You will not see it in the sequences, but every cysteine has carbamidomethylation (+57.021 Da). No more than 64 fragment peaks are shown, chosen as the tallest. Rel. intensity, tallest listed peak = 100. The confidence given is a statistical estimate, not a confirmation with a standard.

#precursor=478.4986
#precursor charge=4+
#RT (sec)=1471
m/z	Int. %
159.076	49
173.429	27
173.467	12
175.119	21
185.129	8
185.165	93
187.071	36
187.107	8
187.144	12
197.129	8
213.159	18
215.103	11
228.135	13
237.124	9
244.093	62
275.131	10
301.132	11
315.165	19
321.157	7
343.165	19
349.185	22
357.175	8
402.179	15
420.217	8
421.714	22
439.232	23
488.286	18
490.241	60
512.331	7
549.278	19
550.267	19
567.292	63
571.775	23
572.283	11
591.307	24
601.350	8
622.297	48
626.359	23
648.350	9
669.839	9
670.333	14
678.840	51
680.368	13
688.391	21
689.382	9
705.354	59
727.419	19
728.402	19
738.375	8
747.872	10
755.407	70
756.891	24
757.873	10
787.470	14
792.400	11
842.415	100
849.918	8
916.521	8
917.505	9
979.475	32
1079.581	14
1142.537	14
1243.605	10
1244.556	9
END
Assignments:
| m/z | ion |
|---|---|
| 159.076 | int(DA-CO) |
| 175.119 | y1 |
| 185.165 | a2 |
| 187.071 | int(DA) |
| 187.107 | int(VD-CO) |
| 213.159 | b2 |
| 215.103 | int(VD) |
| 244.093 | int(DAG) |
| 301.132 | int(YH) |
| 343.165 | int(VDAG) |
| 349.185 | y3 |
| 402.179 | int(TYH) |
| 421.714 | y7^2+ |
| 490.241 | y8^2+ |
| 571.775 | y9^2+ |
| 591.307 | y5 |
| 622.297 | y10^2+ |
| 669.839 | y11-H2O^2+ |
| 670.333 | y11-NH3^2+ |
| 678.840 | y11^2+ |
| 705.354 | y6 |
| 747.872 | y13-H2O^2+ |
| 756.891 | y13^2+ |
| 792.400 | y14^2+ |
| 842.415 | y7 |
| 849.918 | y15^2+ |
| 979.475 | y8 |
| 1142.537 | y9 |
Putative IDs:
* LVDAGVLTYHHNLESSR (prob. 0.99)
Modified residues: none | Calculated mass: 1909.9646 Da | Backbone bonds with an ion: 12 of 16 | Stretches of unproven order: L1-V2, G5-V6, L13-E14
Probably mixed in: VAGKYEVSLNNIK [z=3] - b3 228.135, y4 488.286, y7 787.470, y9 1079.581

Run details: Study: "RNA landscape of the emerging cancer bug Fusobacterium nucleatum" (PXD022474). The sample is from Fusobacterium nucleatum subsp. nucleatum ATCC 23726. Sample conditions: strain: ATCC 23726. Protease: trypsin. Precursors were fragmented using HCD; instrument: Orbitrap Fusion.